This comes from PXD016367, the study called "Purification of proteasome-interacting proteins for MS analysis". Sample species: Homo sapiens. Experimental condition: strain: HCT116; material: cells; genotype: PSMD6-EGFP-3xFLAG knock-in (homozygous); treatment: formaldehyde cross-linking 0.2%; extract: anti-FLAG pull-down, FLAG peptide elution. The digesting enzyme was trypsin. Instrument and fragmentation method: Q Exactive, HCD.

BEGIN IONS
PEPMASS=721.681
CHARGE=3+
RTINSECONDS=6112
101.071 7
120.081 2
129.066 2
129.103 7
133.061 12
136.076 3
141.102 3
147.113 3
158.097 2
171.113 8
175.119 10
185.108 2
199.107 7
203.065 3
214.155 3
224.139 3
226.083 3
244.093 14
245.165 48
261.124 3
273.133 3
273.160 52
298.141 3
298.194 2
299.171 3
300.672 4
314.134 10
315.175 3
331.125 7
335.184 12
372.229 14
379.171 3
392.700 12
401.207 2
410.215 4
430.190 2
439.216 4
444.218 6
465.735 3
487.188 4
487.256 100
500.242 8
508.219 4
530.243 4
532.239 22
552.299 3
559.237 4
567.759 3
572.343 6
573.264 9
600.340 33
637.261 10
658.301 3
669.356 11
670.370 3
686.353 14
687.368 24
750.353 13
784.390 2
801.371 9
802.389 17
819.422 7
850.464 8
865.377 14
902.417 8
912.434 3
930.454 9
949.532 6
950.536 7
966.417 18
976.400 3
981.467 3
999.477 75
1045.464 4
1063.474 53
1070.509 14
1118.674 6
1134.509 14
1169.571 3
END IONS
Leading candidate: (+26)-FVVDLSDQVAPTDIEEGM(ox)R
Certainty: 0.90
Protein match: 26S proteasome regulatory subunit 7 (PSMC2, P35998) | Neutral mass: 2162.021 Da | Residues the ladder does not order: F1-V2, G17-M18
What each peak is: [(175.119, "y1"), (379.171, "y3"), (508.219, "y4"), (637.261, "y5"), (750.353, "y6"), (865.377, "y7"), (966.417, "y8"), (1063.474, "y9"), (532.239, "y9²⁺"), (1134.509, "y10"), (567.759, "y10²⁺"), (273.160, "b2"), (372.229, "b3"), (487.256, "b4"), (600.340, "b5"), (687.368, "b6"), (802.389, "b7"), (930.454, "b8"), (315.175, "y3-CH4SO"), (444.218, "y4-CH4SO"), (573.264, "y5-CH4SO"), (686.353, "y6-CH4SO"), (801.371, "y7-CH4SO"), (902.417, "y8-CH4SO"), (999.477, "y9-CH4SO"), (1045.464, "y9-H2O"), (500.242, "y9-CH4SO²⁺"), (1070.509, "y10-CH4SO"), (559.237, "y10-NH3²⁺"), (669.356, "b6-H2O"), (784.390, "b7-H2O"), (245.165, "a2"), (572.343, "a5"), (171.113, "VA internal"), (199.107, "PT internal"), (203.065, "SD internal"), (244.093, "DQ internal"), (299.171, "QVA internal"), (314.134, "PTD internal"), (331.125, "SDQ internal"), (101.071, "imm Q"), (120.081, "imm F")]